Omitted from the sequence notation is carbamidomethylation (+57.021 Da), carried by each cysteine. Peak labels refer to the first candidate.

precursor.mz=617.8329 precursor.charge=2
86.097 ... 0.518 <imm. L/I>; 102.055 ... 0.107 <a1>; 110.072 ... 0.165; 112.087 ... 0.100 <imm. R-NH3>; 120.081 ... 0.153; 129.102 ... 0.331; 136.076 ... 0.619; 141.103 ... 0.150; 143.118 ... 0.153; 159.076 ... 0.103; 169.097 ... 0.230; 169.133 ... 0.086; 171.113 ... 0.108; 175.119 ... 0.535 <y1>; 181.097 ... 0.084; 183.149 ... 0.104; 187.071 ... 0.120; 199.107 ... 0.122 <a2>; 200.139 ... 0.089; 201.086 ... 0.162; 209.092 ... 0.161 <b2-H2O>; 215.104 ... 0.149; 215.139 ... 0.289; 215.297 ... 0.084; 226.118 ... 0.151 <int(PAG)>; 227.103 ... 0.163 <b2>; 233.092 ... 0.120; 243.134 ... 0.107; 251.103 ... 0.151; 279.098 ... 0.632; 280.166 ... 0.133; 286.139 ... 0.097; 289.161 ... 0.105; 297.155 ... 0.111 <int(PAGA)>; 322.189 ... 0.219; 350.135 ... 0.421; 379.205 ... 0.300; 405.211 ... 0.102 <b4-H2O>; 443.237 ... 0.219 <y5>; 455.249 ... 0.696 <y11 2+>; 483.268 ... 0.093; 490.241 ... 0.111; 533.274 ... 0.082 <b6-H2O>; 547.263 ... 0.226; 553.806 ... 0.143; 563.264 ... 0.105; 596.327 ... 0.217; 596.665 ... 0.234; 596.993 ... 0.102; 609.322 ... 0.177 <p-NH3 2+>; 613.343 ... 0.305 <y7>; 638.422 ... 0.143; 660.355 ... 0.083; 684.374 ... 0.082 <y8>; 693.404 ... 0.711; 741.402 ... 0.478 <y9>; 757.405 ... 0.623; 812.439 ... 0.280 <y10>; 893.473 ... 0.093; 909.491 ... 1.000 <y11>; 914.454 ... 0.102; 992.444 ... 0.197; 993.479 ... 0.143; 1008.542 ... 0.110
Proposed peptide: EPVPAGAGLGGPGR
P(correct): 0.99
Modifications: none
Calculated monoisotopic mass: 1233.6466 Da
Precursor error: +3.8 ppm
Matched intensity: 38%
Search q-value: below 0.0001
Taxon: Frankia alni
Another precursor seems to contribute: YDAEPLGPAM(+15.99)R (2+, m/z 618.29): 279.098 -> b2, 350.135 -> b3, 547.263 -> y5, 660.355 -> y6, 757.405 -> y7

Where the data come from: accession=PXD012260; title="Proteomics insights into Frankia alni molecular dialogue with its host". Species: Frankia alni ACN14a. Sample details: strain: ACN14a. Digested with trypsin. The mass spectrometer was Q Exactive.